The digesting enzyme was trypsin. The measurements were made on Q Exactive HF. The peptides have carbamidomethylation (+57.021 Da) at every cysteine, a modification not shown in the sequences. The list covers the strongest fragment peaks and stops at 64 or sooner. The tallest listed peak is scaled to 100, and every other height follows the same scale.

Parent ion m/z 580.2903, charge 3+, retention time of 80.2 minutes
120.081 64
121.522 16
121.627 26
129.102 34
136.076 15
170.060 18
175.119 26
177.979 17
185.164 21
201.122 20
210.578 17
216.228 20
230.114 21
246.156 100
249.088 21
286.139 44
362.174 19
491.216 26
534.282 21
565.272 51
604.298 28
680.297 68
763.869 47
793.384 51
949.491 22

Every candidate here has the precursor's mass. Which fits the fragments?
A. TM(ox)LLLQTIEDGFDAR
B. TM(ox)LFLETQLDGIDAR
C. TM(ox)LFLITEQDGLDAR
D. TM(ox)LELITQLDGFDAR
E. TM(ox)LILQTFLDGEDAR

TM(ox)LELITQLDGFDAR, option D. Matched b and y ions per candidate: 6 for A, 4 for B, 4 for C, 9 for D and 4 for E.

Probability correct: 0.90
Assignments: 120.081 = imm F, 175.119 = y1, 230.114 = internal TQ, 246.156 = y2, 249.088 = b2, 286.139 = internal LDG, 362.174 = b3, 491.216 = b4, 565.272 = y5, 604.298 = b5, 680.297 = y6, 793.384 = y7